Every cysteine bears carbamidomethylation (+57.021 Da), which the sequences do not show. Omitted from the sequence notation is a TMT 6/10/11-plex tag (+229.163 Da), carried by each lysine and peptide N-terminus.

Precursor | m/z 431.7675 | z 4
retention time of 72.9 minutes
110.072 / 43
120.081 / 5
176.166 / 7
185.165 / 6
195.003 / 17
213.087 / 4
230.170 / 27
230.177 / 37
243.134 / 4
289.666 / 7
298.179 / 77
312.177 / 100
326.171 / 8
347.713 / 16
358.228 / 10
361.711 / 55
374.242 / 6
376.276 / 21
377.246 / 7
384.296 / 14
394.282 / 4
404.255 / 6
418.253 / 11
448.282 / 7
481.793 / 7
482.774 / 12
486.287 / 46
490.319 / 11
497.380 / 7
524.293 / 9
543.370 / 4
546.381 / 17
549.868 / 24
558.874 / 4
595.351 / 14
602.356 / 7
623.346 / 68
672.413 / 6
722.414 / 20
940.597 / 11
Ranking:
- QQHVIETLIGK (confidence 99%)
Monoisotopic mass: 1723.0398 Da; Matched intensity: 60%; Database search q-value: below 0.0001; Organism: Homo sapiens; Measured neutral mass: 1723.041 Da; Stretches of unproven order: T7-L8, I9-G10
Peak annotations: 312.177 (b3²⁺), 623.346 (b3), 361.711 (b4²⁺), 486.287 (b2), 110.072 (Imm-H), 230.170 (cleaved tag), 376.276 (y1), 722.414 (b4), 546.381 (y3), 595.351 (a3), 482.774 (b6²⁺), 418.253 (b5²⁺), 358.228 (b1), 524.293 (b7-H2O²⁺), 243.134 (int(IE))

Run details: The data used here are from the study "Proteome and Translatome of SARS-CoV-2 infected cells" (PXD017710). The sample under study is from Homo sapiens. Sample conditions: run type: fraction series; material: cells; fraction: 6. Digestion was done with trypsin. Mass spectrometer Q Exactive HF, fragmentation HCD.